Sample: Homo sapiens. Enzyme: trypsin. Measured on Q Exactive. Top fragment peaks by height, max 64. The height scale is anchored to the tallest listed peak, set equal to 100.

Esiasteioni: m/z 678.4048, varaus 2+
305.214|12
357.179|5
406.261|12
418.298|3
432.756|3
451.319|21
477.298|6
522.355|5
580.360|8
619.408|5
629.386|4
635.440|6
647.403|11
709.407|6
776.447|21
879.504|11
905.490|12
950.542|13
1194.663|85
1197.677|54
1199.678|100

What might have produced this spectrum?
[TMTpro]-TAGLEEK[TMTpro]
Estimated confidence: 0.99

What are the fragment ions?
451.319 y_1
580.360 y_2
709.407 y_3
879.504 y_5
950.542 y_6
406.261 b_1
477.298 b_2
647.403 b_4
776.447 b_5
905.490 b_6
629.386 b_4-H2O
619.408 a_4
305.214 cleaved tag

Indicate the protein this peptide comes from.
Importin-5 (IPO5, O00410), residues 672 to 678.

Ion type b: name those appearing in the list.
b1, b2, b4, b5 and b6.

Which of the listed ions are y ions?
y1, y2, y3, y5 and y6.